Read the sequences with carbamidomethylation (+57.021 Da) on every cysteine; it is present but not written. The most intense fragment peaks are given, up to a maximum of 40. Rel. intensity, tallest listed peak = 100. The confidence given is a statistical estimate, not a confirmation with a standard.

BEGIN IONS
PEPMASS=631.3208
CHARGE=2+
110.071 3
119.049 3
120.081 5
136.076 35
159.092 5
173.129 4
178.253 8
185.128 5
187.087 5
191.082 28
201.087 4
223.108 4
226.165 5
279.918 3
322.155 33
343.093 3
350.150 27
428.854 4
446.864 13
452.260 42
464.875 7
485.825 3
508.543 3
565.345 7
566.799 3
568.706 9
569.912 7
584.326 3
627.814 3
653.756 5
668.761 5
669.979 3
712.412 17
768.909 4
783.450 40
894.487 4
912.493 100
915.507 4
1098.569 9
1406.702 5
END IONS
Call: YWEAFLPEAK[Label:13C(6)15N(2)]
Chance of being right: 99%
Other possibilities: none found
Modified residues: a heavy SILAC label on K10
Monoisotopic mass: 1260.6270 Da
Precursor mass error: +0.0 ppm
Bond coverage: 7 of 9
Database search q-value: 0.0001
Order not shown by the fragments: P7-E8, A9-K10
Fragment annotation:
y_2+: 226.165
y_4+: 452.260
y_5+: 565.345
y_6+: 712.412
y_7+: 783.450
y_8+: 912.493
y_9+: 1098.569
b_2+: 350.150
y_8-H2O+: 894.487
a_2+: 322.155
EA internal: 201.087
imm(F): 120.081
imm(Y): 136.076
imm(W): 159.092

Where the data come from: The sample comes from Homo sapiens. Sample conditions: strain: Jurkat T cells with heavy-labelled Raji B cells; material: PD-1-OST affinity-purified complexes from cell lysate; extract: Strep-Tactin affinity purification. Proteins were subjected to digestion with trypsin. These spectra were measured on Orbitrap Fusion Lumos. Peaks come from MaxQuant's processed lists, in which most multiply charged fragments are given as 1+.